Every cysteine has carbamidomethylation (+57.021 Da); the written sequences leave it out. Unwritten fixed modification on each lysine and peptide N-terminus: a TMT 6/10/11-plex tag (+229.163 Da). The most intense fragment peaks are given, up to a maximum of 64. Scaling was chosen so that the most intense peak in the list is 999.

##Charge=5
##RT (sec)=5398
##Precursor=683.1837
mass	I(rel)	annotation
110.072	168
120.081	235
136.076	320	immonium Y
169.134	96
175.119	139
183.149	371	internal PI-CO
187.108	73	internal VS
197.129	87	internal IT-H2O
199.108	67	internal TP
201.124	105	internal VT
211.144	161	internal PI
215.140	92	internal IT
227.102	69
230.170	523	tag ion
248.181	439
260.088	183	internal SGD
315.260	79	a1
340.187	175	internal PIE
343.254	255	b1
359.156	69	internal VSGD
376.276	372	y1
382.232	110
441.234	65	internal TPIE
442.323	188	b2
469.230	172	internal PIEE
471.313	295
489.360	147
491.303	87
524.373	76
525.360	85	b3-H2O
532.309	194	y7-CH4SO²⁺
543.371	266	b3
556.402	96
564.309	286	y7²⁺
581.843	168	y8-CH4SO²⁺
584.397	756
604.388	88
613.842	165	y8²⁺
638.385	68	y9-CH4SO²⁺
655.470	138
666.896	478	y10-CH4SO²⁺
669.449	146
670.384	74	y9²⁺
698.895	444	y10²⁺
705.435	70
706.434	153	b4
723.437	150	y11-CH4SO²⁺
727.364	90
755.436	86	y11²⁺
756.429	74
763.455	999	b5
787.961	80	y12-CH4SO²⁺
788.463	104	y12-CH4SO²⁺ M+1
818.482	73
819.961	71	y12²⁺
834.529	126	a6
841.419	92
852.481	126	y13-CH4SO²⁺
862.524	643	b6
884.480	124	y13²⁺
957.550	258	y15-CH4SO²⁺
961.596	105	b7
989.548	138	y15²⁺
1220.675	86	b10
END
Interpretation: LVTYGVVSGDITPIEEIGIVGVREM[Oxidation]YK
Confidence: 0.99
Modified residues: oxidation on M25
Theoretical neutral mass: 3410.8777 Da
Precursor error: +1.3 ppm
Explained intensity: 72%
From protein: Allophycocyanin alpha chain (apcA, P06112)
Residues: 91-117
Protein's organism: Synechococcus sp.
Neutral mass: 3410.882 Da
Stretches of unproven order: S8-D10, I11-T12, P13-I14, G21-Y26

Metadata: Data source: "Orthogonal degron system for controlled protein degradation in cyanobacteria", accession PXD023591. Sample origin: Synechococcus elongatus PCC 7942 = FACHB-805. Acetone precipitation, TFE-assisted reduction/alkylation, trypsin/LysC digestion, C18 StageTip cleanup, TMT labelling and pooling; nanoLC C18 125-min gradient on Q Exactive HF-X, top-15 HCD DDA. Sample details: strain: PCC 7942; method: TMT labelling, nanoLC-MS/MS Q Exactive HF-X, HCD DDA; mixed conditions: uninduced, 2 h induced, 4 h induced degron system (3 replicates each). The protease here was trypsin.